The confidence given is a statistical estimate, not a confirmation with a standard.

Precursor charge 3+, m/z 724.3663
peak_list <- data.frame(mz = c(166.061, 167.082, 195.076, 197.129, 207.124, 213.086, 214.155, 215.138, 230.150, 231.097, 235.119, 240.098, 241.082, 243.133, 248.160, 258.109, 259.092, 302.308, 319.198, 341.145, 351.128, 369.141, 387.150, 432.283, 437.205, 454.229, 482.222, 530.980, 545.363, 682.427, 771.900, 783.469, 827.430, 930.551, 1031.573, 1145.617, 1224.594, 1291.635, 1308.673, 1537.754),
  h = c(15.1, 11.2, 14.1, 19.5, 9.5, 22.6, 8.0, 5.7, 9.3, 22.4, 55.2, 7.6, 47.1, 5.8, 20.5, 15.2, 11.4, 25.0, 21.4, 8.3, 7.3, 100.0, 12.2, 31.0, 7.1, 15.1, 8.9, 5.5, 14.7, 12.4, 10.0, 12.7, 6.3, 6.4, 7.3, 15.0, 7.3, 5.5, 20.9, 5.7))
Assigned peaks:
mz,ion
369.14,b3-H2O
235.12,PH internal
241.08,b2-H2O
432.28,y4
231.10,a2
319.20,y3
1308.67,y11
248.16,y2
258.11,EQ internal
1145.62,y10
545.36,y5
783.47,y7
682.43,y6
387.15,b3
259.09,b2
771.90,y13++
207.12,PH-CO internal
230.15,y2-H2O
482.22,b4-H2O
240.10,EQ-H2O internal
1031.57,y9
930.55,y8
827.43,y14-H2O++
243.13,IE internal
215.14,IE-CO internal
Possible identities:
1. EEQIEPHYNTFTHILATK [0.99]
Calculated mass: 2170.0695 Da
Precursor error: +3.5 ppm
Intensity explained: 73%
Residues the ladder does not order: I4-E5, P6-H7, T17-K18

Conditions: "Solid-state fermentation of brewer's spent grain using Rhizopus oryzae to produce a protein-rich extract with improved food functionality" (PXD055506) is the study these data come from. Species listed for the study: Hordeum vulgare and Rhizopus arrhizus. Proteins were proteolysed with trypsin. Mass spectrometer: Q Exactive HF. Fragmentation method: HCD.